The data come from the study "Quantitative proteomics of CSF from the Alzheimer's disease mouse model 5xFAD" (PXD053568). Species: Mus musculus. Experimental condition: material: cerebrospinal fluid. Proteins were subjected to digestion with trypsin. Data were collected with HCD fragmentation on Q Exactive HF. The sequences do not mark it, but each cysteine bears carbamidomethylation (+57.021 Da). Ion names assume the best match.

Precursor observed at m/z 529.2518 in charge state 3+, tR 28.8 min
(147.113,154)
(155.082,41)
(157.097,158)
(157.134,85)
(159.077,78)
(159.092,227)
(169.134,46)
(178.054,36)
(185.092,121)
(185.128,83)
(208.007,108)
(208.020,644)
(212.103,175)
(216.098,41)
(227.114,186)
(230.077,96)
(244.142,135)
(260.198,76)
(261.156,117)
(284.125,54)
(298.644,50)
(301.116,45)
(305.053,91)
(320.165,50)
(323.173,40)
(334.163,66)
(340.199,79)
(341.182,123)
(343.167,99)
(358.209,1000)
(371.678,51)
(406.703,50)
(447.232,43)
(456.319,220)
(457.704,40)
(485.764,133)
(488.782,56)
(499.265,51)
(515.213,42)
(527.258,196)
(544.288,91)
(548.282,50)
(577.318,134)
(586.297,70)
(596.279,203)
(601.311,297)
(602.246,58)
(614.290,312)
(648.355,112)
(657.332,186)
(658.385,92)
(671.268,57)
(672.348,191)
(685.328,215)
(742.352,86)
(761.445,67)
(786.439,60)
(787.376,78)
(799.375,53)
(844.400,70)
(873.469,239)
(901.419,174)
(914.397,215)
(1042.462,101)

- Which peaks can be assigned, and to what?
  147.113 → y1
261.156 → y2
358.209 → y3
544.288 → y4
601.311 → y5
672.348 → y6
787.376 → y7
844.400 → y8
901.419 → y9
244.142 → b2
527.258 → b5
614.290 → b6
685.328 → b7
343.167 → b7²⁺
742.352 → b8
371.678 → b8²⁺
799.375 → b9
914.397 → b10
457.704 → b10²⁺
1042.462 → b12
340.199 → y3-H2O
341.182 → y3-NH3
227.114 → b2-NH3
596.279 → b6-H2O
298.644 → b6-H2O²⁺
334.163 → b7-H2O²⁺
499.265 → a5
586.297 → a6
657.332 → a7
155.082 → internal PG
159.077 → internal SA
212.103 → internal PN
216.098 → internal SAG
230.077 → internal GGD
284.125 → internal PGE
301.116 → internal AGGD
159.092 → imm. W

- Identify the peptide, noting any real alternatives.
  1. SRPGESAGGDAGWPNK 99%

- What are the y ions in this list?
  y1, y2, y3, y4, y5, y6, y7, y8 and y9.

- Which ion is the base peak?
  The peak at m/z 358.209 is y3: the last 3 residues (PNK), charge 1+.